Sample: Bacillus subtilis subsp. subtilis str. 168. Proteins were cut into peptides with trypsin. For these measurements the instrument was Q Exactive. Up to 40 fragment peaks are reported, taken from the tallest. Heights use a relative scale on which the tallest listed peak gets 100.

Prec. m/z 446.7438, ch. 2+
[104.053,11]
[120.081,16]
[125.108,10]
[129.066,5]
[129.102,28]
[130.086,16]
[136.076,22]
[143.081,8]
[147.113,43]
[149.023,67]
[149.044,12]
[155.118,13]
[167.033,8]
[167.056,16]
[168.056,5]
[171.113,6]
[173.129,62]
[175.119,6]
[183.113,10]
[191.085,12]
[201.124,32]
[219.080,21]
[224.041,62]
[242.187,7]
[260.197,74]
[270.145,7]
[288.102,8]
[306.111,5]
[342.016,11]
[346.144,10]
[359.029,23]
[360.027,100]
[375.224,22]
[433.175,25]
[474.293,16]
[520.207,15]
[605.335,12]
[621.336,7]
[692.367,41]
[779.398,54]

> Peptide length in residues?
It contains 8 residues.

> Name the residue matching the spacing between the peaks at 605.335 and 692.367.
They sit 87.032 apart, and that matches serine (S) (residue mass 87.032).

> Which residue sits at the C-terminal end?
Lysine (K)

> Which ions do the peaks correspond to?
{"y1 +K": 147.113, "y2 +I": 260.197, "y3 +D": 375.224, "y4 +V": 474.293, "y5 +M": 605.335, "y6 +S": 692.367, "y7 +S": 779.398, "b2 +LS": 201.124, "y1-H2O": 129.102, "y1-NH3": 130.086, "y2-H2O": 242.187, "b2-H2O": 183.113, "b3-H2O": 270.145, "a2": 173.129, "int SM-CO": 191.085, "int SM": 219.080, "int SSM-H2O": 288.102, "int SSM": 306.111, "int MVD": 346.144, "int SMVD": 433.175, "immonium M": 104.053}

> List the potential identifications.
LSSMVDIK
Posterior probability: 0.99

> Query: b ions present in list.
b2.